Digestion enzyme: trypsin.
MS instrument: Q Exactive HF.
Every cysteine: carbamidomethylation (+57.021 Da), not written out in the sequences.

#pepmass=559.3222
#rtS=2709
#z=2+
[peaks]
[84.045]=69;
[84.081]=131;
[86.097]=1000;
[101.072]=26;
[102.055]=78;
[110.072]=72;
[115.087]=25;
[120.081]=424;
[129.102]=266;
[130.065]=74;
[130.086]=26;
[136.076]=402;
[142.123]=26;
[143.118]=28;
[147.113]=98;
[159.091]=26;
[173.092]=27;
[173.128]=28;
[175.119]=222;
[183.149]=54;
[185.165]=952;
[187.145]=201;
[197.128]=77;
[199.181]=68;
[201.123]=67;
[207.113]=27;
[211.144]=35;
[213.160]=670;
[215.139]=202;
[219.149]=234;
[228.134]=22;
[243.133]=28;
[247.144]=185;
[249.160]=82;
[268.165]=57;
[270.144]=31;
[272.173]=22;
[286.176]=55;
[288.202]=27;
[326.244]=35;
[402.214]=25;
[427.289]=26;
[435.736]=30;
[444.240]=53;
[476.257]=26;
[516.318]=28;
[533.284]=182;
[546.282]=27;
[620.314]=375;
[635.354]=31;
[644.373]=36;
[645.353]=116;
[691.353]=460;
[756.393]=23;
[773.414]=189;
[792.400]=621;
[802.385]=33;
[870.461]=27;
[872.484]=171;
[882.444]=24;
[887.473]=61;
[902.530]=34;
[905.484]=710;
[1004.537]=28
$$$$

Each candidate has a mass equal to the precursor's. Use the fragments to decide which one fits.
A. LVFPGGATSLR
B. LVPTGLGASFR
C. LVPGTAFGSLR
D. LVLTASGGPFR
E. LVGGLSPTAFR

D (LVLTASGGPFR). In terms of matched b and y ions, the counts are 5 for A, 4 for B, 5 for C, 10 for D and 4 for E.

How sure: 99%
Fragment ions: 175.119 y1, 476.257 y4, 533.284 y5, 620.314 y6, 691.353 y7, 792.400 y8, 905.484 y9, 213.160 b2, 326.244 b3, 427.289 b4, 402.214 y3-17, 887.473 y9-18, 444.240 y9-18^2+, 185.165 a2, 173.092 internal TA, 187.145 internal LT-28, 197.128 internal LT-18, 215.139 internal LT, 268.165 internal LTA-18, 286.176 internal LTA, 86.097 immonium L/I, 120.081 immonium F